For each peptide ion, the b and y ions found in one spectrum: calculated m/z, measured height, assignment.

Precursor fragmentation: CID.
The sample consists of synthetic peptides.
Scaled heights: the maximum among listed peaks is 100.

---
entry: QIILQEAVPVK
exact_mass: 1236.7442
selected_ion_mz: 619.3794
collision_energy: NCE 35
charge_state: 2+
mz: [242.150, 246.181, 343.234, 355.234, 442.302, 468.318, 498.808, 513.340, 555.350, 596.377, 642.382, 725.419, 770.441, 796.456, 883.525, 895.525, 996.609, 1091.646]
int: [4, 1, 85, 7, 53, 10, 3, 7, 3, 5, 10, 5, 19, 45, 19, 100, 7, 18]
ion: ["b2", "y2", "y3", "b3", "y4", "b4", "y9 2+", "y5", "y10 2+", "b5", "y6", "b6", "y7", "b7", "y8", "b8", "y9", "b10"]

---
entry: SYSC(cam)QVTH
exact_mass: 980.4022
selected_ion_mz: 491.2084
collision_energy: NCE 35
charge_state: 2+
mz: [156.077, 242.629, 251.103, 257.124, 338.135, 356.193, 366.161, 447.692, 484.251, 626.224, 644.282, 725.292, 731.314, 826.340]
int: [16, 3, 35, 6, 6, 8, 23, 7, 4, 2, 13, 4, 100, 12]
ion: ["y1", "y4 2+", "b2", "y2", "b3", "y3", "y6 2+", "y7 2+", "y4", "b5", "y5", "b6", "y6", "b7"]

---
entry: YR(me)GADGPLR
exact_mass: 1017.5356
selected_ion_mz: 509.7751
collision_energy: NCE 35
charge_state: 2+
mz: [175.119, 334.187, 366.177, 442.277, 577.273, 634.294, 685.363, 844.431]
int: [4, 2, 1, 100, 91, 2, 7, 6]
ion: ["y1", "b2", "b7 2+", "y4", "b5", "b6", "y7", "b8"]

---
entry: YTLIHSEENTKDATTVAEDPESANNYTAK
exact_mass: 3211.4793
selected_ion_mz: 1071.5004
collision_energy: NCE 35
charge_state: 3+
mz: [355.677, 482.261, 491.286, 499.233, 547.759, 596.304, 605.273, 628.345, 669.794, 705.313, 710.347, 715.377, 716.341, 751.860, 754.847, 781.384, 802.384, 805.371, 844.420, 852.907, 855.894, 868.416, 891.413, 902.442, 937.960, 948.927, 973.463, 997.458, 1002.481, 1012.974, 1059.995, 1063.498, 1087.505, 1094.511, 1108.521, 1173.043, 1185.041, 1188.553, 1209.538, 1249.562, 1252.077, 1293.078, 1309.099, 1316.648, 1338.581, 1361.607, 1366.120, 1409.618, 1418.149, 1431.675, 1447.652, 1498.176, 1502.712, 1508.686, 1525.215, 1533.694, 1603.760, 1609.734, 1704.807, 1710.782, 1781.819, 1803.876]
int: [1, 4, 3, 2, 7, 3, 2, 7, 3, 2, 7, 4, 9, 4, 4, 8, 10, 4, 12, 9, 4, 16, 4, 39, 31, 4, 9, 6, 43, 3, 82, 2, 4, 100, 2, 11, 1, 8, 37, 3, 4, 15, 2, 4, 27, 24, 8, 50, 2, 3, 9, 2, 3, 8, 1, 4, 2, 5, 1, 1, 2, 2]
ion: ["y6 2+", "y4", "b4", "y9 2+", "y10 2+", "y5", "y11 2+", "b5", "y12 2+", "y13 2+", "y6", "b6", "b12 2+", "b13 2+", "y14 2+", "y7", "b14 2+", "y15 2+", "b7", "b15 2+", "y16 2+", "y8", "y17 2+", "b16 2+", "b17 2+", "y18 2+", "b8", "y9", "b18 2+", "y19 2+", "b19 2+", "y20 2+", "b9", "y10", "b20 2+", "b21 2+", "y22 2+", "b10", "y11", "y23 2+", "b23 2+", "y24 2+", "b24 2+", "b11", "y12", "y25 2+", "b25 2+", "y13", "y26 2+", "b12", "b26 2+", "b27 2+", "b13", "y14", "y28 2+", "b28 2+", "b14", "y15", "b15", "y16", "y17", "b16"]

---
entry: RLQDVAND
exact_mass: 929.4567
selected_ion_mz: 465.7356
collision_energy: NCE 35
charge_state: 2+
mz: [134.045, 248.088, 270.192, 306.677, 319.125, 342.195, 398.251, 399.217, 418.193, 513.278, 533.220, 612.346, 661.279, 683.383, 797.426]
int: [2, 35, 3, 6, 37, 30, 18, 55, 4, 8, 7, 100, 1, 73, 23]
ion: ["y1", "y2", "b2", "b5 2+", "y3", "b6 2+", "b3", "b7 2+", "y4", "b4", "y5", "b5", "y6", "b6", "b7"]

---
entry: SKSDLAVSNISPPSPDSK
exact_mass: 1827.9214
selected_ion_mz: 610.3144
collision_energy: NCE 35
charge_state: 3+
mz: [216.134, 234.145, 303.166, 315.658, 351.195, 364.185, 407.701, 418.193, 446.225, 451.733, 464.243, 508.275, 521.264, 531.277, 533.257, 551.791, 564.780, 600.317, 602.314, 630.309, 648.843, 649.833, 692.359, 701.383, 727.362, 788.415, 798.399, 807.404, 814.394, 841.915, 871.452, 902.458, 927.478, 1015.542, 1102.574, 1128.553]
int: [2, 9, 1, 3, 1, 48, 27, 1, 5, 4, 1, 51, 2, 4, 5, 50, 15, 15, 9, 16, 2, 2, 8, 15, 100, 5, 12, 2, 74, 4, 2, 9, 2, 15, 24, 1]
ion: ["b2", "y2", "b3", "y6 2+", "b7 2+", "y7 2+", "y8 2+", "b4", "y4", "b9 2+", "y9 2+", "b10 2+", "y10 2+", "b5", "y5", "b11 2+", "y11 2+", "b12 2+", "b6", "y6", "b13 2+", "y13 2+", "b14 2+", "b7", "y7", "b8", "b16 2+", "y16 2+", "y8", "b17 2+", "y17 2+", "b9", "y9", "b10", "b11", "y11"]

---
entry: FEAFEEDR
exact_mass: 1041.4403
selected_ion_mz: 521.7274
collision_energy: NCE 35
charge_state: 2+
mz: [175.119, 277.118, 290.146, 348.155, 419.188, 495.224, 548.231, 624.266, 695.299, 753.309, 766.337, 868.336, 895.379]
int: [1, 48, 4, 18, 7, 7, 20, 3, 29, 2, 100, 1, 3]
ion: ["y1", "b2", "y2", "b3", "y3", "b4", "y4", "b5", "y5", "b6", "y6", "b7", "y7"]

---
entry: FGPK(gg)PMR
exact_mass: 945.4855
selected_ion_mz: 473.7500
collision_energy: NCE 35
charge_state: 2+
mz: [175.119, 205.097, 371.705, 400.216, 403.212, 544.288, 645.350, 742.403, 772.381, 799.424]
int: [3, 2, 100, 24, 23, 13, 3, 6, 3, 2]
ion: ["y1", "b2", "y5 2+", "y6 2+", "y3", "b4", "y4", "y5", "b6", "y6"]

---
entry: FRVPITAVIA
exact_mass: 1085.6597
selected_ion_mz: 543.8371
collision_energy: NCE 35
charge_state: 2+
mz: [203.139, 393.237, 442.771, 499.313, 500.298, 613.382, 785.467, 884.535]
int: [5, 3, 40, 100, 2, 1, 3, 24]
ion: ["y2", "b7 2+", "b8 2+", "b9 2+", "b4", "b5", "b7", "b8"]

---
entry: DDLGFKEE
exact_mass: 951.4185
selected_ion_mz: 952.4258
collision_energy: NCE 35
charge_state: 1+
mz: [344.145, 401.167, 405.198, 548.235, 552.266, 609.288, 676.330, 722.372, 805.373, 837.399]
int: [1, 9, 24, 43, 11, 16, 10, 100, 84, 47]
ion: ["b3", "b4", "y3", "b5", "y4", "y5", "b6", "y6", "b7", "y7"]

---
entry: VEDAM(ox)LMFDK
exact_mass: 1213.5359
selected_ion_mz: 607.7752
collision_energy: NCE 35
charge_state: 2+
mz: [229.118, 262.140, 344.145, 409.208, 415.182, 493.720, 540.249, 558.241, 562.218, 653.333, 675.302, 800.368, 806.342, 871.405, 953.411, 986.432, 1068.438, 1115.475]
int: [20, 7, 8, 31, 3, 2, 22, 7, 7, 16, 10, 14, 17, 14, 8, 100, 7, 8]
ion: ["b2", "y2", "b3", "y3", "b4", "y8 2+", "y4", "y9 2+", "b5", "y5", "b6", "y6", "b7", "y7", "b8", "y8", "b9", "y9"]

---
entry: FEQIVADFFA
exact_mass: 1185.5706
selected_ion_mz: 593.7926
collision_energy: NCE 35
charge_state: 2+
mz: [237.123, 384.192, 405.177, 499.219, 518.261, 570.256, 617.329, 669.324, 688.366, 782.408, 803.393, 950.462, 1097.530]
int: [12, 13, 6, 76, 17, 79, 78, 21, 100, 4, 32, 18, 4]
ion: ["y2", "y3", "b3", "y4", "b4", "y5", "b5", "y6", "b6", "y7", "b7", "b8", "b9"]

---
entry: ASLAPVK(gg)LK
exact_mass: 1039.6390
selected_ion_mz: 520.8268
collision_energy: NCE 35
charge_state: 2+
mz: [260.197, 272.160, 343.198, 349.732, 385.250, 441.792, 485.308, 502.335, 601.403, 698.456, 769.493, 781.457, 882.577, 894.541]
int: [1, 14, 30, 11, 4, 21, 3, 3, 2, 100, 24, 1, 2, 3]
ion: ["y2", "b3", "b4", "y5 2+", "y6 2+", "y7 2+", "y8 2+", "y3", "y4", "y5", "y6", "b7", "y7", "b8"]

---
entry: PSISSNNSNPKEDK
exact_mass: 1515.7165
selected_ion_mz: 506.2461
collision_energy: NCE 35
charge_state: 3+
mz: [147.113, 185.092, 262.140, 298.176, 308.669, 365.690, 385.208, 391.182, 409.206, 466.228, 523.249, 566.765, 586.283, 610.281, 616.330, 628.299, 666.823, 685.813, 700.326, 710.339, 730.373, 817.405, 901.401, 931.448]
int: [3, 16, 31, 7, 3, 2, 10, 3, 4, 1, 6, 14, 4, 97, 22, 42, 100, 26, 4, 82, 6, 4, 6, 2]
ion: ["y1", "b2", "y2", "b3", "y5 2+", "y6 2+", "b4", "y3", "y7 2+", "y8 2+", "y9 2+", "y10 2+", "b6", "y11 2+", "y5", "b12 2+", "y12 2+", "b13 2+", "b7", "y13 2+", "y6", "y7", "b9", "y8"]